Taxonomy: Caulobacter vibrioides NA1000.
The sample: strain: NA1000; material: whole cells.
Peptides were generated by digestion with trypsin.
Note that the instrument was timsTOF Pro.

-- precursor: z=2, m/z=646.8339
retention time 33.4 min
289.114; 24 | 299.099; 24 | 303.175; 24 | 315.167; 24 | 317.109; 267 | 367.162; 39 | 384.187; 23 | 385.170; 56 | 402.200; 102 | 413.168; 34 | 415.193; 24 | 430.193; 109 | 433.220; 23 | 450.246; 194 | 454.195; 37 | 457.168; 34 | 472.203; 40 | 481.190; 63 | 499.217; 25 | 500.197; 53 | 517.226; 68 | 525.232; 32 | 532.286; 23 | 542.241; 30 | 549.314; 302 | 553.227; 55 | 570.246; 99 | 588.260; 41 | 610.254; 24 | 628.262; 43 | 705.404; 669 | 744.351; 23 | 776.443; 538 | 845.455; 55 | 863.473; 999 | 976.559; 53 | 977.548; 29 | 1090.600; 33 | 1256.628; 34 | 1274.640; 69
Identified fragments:
303.175 → y2
450.246 → y3
549.314 → y4
705.404 → y6
776.443 → y7
863.473 → y8
976.559 → y9
1090.600 → y10
317.109 → b3
430.193 → b4
517.226 → b5
588.260 → b6
744.351 → b8
433.220 → y3-NH3
532.286 → y4-NH3
845.455 → y8-H2O
299.099 → b3-H2O
413.168 → b4-NH3
499.217 → b5-H2O
500.197 → b5-NH3
570.246 → b6-H2O
628.262 → b7-NH3
289.114 → a3
402.200 → a4
315.167 → internal NLS
Best candidate: SDNLSAGVVFQR
Confidence in the match: confident, 99%
Could also be: none found
Elemental formula: C55H89N17O19
Monoisotopic mass: 1291.6521 Da
Precursor error: +0.9 ppm
Intensity explained: 87%
Backbone bonds with an ion: 8 of 11
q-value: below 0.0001
Species: Caulobacter vibrioides